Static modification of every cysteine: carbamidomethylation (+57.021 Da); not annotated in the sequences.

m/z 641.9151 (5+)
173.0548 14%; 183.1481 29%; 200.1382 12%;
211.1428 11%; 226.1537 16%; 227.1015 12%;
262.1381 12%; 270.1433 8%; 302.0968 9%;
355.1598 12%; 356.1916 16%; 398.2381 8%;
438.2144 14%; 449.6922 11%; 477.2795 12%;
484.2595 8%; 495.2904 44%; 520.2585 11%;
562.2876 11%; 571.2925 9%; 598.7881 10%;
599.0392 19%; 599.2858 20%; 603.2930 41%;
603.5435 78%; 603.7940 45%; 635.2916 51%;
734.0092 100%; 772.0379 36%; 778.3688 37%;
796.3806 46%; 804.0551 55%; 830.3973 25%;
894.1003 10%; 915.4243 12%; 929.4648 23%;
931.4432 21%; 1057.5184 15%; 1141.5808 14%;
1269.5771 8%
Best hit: GDEPKPATPIASERVDTTAPEQQSTDRHTA (high, 90%)
Elemental formula: C132H213N41O52 | Error: +3.4 ppm | Matched intensity: 47% | Bond coverage: 8 of 29 | From protein: Sec-independent protein translocase protein TatA (tatA, A0QZ40) | Residues: 52-81 | Taxon: Mycolicibacterium smegmatis | Observed mass: 3204.539 Da | Order not fixed by the main ion series: G1-D2, P4-T8, P9-I10, A11-A19, P20-Q22, Q23-T25, R27-A30
Peak labels: y(4)+ at 484.2595; y(5)+ at 599.2858; y(8)+ at 915.4243; y(11)+ at 1269.5771; y(11)++ at 635.2916; y(20)+++ at 734.0092; y(22)+++ at 804.0551; b(2)+ at 173.0548; b(3)+ at 302.0968; b(8)+ at 796.3806; b(8)-H2O+ at 778.3688; b(9)-H2O++ at 438.2144; internal PAT at 270.1433; internal PEQ at 355.1598; internal KPAT at 398.2381; internal PKPAT at 495.2904
Further peaks fit a co-eluting peptide: NIQVQPTEEAR/2 at m/z 642.83, with b(3)+ at 356.1916; y(7)+ at 830.3973; y(8)+ at 929.4648; y(9)+ at 1057.5184

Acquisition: organism=Mycolicibacterium smegmatis. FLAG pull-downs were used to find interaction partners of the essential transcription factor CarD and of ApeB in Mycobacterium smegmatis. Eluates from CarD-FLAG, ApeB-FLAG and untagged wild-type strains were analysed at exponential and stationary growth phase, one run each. Sample conditions: material: cells; genotype: CarD-FLAG; treatment: anhydrotetracycline induction; dose: 1 ng/mL anhydrotetracycline; time: stationary phase (24 h); medium: Middlebrook 7H9 with 0.2% glycerol and 0.05% Tween 80; extract: anti-FLAG immunoprecipitation eluate. Proteolytic enzyme: trypsin. Mass spectrometer: Orbitrap Fusion Lumos. Fragmentation method: HCD.